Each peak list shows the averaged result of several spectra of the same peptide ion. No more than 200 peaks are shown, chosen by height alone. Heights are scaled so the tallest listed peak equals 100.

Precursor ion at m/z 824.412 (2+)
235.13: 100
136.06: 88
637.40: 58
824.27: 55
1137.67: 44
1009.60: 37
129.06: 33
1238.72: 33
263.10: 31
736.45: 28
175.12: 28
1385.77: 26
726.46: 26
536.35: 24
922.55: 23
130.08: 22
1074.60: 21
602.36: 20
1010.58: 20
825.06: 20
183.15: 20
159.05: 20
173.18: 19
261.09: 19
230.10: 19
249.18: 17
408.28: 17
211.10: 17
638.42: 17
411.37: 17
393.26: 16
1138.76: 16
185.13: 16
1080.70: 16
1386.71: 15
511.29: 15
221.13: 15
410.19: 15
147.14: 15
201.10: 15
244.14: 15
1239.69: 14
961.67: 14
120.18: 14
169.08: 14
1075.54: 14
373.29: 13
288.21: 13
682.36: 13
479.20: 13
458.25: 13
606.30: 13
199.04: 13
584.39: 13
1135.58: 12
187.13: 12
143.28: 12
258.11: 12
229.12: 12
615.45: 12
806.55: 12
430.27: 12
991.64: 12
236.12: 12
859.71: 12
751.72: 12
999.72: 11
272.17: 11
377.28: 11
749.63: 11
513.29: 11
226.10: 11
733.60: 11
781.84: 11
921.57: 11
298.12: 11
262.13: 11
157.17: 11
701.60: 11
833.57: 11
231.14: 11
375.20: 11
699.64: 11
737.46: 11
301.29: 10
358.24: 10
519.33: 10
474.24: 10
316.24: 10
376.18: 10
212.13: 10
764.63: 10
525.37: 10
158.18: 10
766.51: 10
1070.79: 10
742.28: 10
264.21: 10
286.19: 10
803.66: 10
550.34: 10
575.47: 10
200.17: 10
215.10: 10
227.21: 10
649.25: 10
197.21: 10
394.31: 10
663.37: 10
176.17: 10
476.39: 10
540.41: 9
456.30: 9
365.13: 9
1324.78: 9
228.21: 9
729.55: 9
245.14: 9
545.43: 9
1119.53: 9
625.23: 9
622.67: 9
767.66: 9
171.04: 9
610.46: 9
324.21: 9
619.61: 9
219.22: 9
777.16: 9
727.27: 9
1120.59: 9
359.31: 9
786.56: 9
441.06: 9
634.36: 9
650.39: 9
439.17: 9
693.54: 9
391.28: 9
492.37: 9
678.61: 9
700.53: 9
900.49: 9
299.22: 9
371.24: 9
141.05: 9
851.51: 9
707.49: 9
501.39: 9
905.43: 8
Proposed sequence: YVFTGASWVTGAFNK 99%
Elemental formula: C79H110N18O21; Calculated monoisotopic mass: 1646.8093 Da; Order not shown by the fragments: Y1-V2, G11-A12, F13-N14
Assignments: {"120.18": "imm F", "129.06": "y1-18", "147.14": "y1", "235.13": "a2", "263.10": "b2", "391.28": "y3-17", "408.28": "y3", "410.19": "b3", "511.29": "b4", "519.33": "y5-17", "536.35": "y5", "550.34": "b5-18", "637.40": "y6", "638.42": "y6 13C", "726.46": "b7", "727.27": "b7 13C", "736.45": "y7", "737.46": "y7 13C", "922.55": "y8", "1009.60": "y9", "1010.58": "y9 13C", "1080.70": "y10", "1137.67": "y11", "1138.76": "y11 13C", "1238.72": "y12", "1239.69": "y12 13C", "1385.77": "y13", "1386.71": "y13 13C"}

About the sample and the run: organism=Zea mays. Fragmentation was done with HCD. Fragment masses are of low resolution, good to about 0.5 m/z.